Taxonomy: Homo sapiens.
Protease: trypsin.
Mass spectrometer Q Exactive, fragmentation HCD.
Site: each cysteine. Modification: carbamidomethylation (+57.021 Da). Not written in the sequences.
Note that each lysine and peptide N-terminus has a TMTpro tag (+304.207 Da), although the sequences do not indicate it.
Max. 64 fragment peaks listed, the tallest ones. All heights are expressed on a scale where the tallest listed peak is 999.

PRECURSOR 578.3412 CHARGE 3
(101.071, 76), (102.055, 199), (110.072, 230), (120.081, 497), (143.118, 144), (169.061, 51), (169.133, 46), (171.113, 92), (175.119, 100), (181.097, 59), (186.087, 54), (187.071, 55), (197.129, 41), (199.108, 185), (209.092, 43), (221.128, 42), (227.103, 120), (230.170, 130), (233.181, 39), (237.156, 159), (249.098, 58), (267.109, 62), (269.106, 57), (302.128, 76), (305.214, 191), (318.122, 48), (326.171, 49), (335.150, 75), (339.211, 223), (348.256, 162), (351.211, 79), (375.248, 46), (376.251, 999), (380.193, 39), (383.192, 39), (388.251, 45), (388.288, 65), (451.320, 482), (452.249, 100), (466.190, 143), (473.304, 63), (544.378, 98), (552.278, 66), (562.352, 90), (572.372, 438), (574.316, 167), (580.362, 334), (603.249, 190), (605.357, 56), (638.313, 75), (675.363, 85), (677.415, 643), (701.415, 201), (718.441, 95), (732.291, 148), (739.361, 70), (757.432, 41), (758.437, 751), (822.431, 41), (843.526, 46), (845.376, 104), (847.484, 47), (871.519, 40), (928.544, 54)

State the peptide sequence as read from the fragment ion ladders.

The neutral mass calculated from the precursor m/z 578.3412 and charge 3+ is 1732.002 Da.

The y series goes from the C-terminus, and its starting value is water plus a proton (19.018):
y1 451.320: +432.302 = K(+304.21)
y2 580.362: +129.042 = E
y3 677.415: +97.053 = P
Subtract the last y ion from the whole peptide (MH+): 1055.59 = unidentified residues

b series from the N-terminal end, starting value H+ (1.007):
b1 376.251: +375.244 = A with the terminal +304.21
b2 473.304: +97.053 = P
b3 572.372: +99.068 = V
b4 701.415: +129.043 = E
b5 758.437: +57.022 = G
b6 871.519: +113.082 = L/I
b7 928.544: +57.025 = G

Between the cleavages of b 928.544 and y 677.415, by the precursor mass: 128.06 = Q

The matching peptide is APVEGIGQPEK; 1732.002 Da is its calculated mass. Telling L from I takes more than these masses.

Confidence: 0.99
Assignments: 101.07 immonium Q, 102.06 immonium E, 143.12 int(GI-CO), 169.06 int(EG-H2O), 169.13 int(PV-CO), 171.11 int(GI), 186.09 int(GQ), 187.07 int(EG), 197.13 int(PV), 199.11 int(PE-CO), 209.09 int(PE-H2O), 227.10 int(PE), 305.21 intact tag, 326.17 int(PVE), 339.21 y3 2+, 348.26 a1, 376.25 b1, 383.19 int(PVEG), 451.32 y1, 473.30 b2, 544.38 a3, 562.35 y2-H2O, 572.37 b3, 580.36 y2, 677.42 y3, 701.42 b4, 758.44 b5, 843.53 a6, 871.52 b6, 928.54 b7